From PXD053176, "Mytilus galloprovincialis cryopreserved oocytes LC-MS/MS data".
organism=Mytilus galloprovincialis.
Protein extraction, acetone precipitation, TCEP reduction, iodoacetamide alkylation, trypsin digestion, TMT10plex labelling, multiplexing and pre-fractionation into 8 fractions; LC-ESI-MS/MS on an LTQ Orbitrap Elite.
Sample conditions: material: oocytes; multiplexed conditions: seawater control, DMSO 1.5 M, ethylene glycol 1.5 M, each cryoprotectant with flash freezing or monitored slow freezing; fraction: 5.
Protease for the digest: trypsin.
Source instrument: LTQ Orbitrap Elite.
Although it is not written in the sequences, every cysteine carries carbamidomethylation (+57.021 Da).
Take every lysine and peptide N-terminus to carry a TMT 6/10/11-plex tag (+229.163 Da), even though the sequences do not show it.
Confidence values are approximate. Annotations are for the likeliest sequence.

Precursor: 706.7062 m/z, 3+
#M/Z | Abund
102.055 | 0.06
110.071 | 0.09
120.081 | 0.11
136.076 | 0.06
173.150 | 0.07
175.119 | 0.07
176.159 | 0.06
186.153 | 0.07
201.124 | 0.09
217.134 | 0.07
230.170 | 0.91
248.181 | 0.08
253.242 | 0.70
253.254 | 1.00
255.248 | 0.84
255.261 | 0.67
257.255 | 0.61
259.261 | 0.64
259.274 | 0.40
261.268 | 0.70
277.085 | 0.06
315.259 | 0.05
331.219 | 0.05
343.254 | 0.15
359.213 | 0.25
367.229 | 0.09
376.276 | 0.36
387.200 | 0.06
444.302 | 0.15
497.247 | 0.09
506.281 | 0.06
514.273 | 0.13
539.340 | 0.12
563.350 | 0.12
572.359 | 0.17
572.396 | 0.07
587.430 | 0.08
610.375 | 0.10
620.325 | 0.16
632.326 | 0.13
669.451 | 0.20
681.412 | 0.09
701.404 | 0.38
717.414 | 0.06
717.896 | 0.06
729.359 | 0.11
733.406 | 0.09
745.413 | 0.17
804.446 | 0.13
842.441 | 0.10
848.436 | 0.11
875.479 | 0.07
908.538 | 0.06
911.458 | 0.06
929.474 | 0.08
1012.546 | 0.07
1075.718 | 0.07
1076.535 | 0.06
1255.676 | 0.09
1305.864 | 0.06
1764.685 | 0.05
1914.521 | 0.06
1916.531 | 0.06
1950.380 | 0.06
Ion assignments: 175.119 y1 +R; 514.273 y4 +PQN; 729.359 y6 +NT; 842.441 y7 +L; 929.474 y8 +S; 343.254 b1 +I; 444.302 b2 +T; 572.359 b3 +Q; 701.404 b4 +E; 848.436 b5 +M(+15.99); 1076.535 b7 +ID; 497.247 y4-NH3; 911.458 y8-H2O; 1012.546 b7-CH4SO; 315.259 a1; 102.055 Imm-E; 230.170 tag ion
Ranked matches: {"ITQEM(+15.99)IDISLNTPQNR": "probable"}
PTMs: oxidation on M5; Precursor error: -1.0 ppm; Share of listed intensity explained: 23%; Cleavages seen: 11 of 15; Source protein: VWFD domain-containing protein (MGAL_10B092382A, A0A8B6HNF8); Residues the ladder does not order: I6-D7, N11-T12, P13-N15